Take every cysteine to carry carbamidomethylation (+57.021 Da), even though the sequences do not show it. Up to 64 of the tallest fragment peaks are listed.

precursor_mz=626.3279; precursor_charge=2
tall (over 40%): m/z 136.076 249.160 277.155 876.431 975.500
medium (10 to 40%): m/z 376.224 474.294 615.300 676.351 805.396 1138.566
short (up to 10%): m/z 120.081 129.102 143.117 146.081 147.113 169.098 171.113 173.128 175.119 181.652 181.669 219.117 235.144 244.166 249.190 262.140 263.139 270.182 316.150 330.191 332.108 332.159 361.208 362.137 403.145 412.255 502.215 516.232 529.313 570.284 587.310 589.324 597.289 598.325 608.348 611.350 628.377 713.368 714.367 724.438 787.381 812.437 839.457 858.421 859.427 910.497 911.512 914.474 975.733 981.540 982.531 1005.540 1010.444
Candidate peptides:
* IYVAESDLVDK - 99%
Modifications: none | Calculated mass: 1250.6394 Da | Error: +1.4 ppm | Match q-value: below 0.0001 | Source protein: Electron transfer flavoprotein subunit alpha (etfA, P9WNG9) | Order not fixed by the main ion series: none
Fragment matches:
m/z 147.11: y1
m/z 262.14: y2
m/z 361.21: y3
m/z 474.29: y4
m/z 589.32: y5
m/z 676.35: y6
m/z 805.40: y7
m/z 876.43: y8
m/z 975.50: y9
m/z 1138.57: y10
m/z 277.16: b2
m/z 376.22: b3
m/z 129.10: y1-H2O
m/z 787.38: y7-H2O
m/z 858.42: y8-H2O
m/z 249.16: a2
m/z 143.12: internal-VA-CO
m/z 171.11: internal-VA
m/z 235.14: internal-YV-CO
m/z 263.14: internal-YV
m/z 316.15: internal-SDL
m/z 332.11: internal-ESD
m/z 403.15: internal-AESD
m/z 136.08: imm(Y)
m/z 859.43: y8-H2O isotope

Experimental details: The material is from Mycobacterium tuberculosis H37Rv. Enzyme used for proteolysis: trypsin. Data acquired on Orbitrap Eclipse.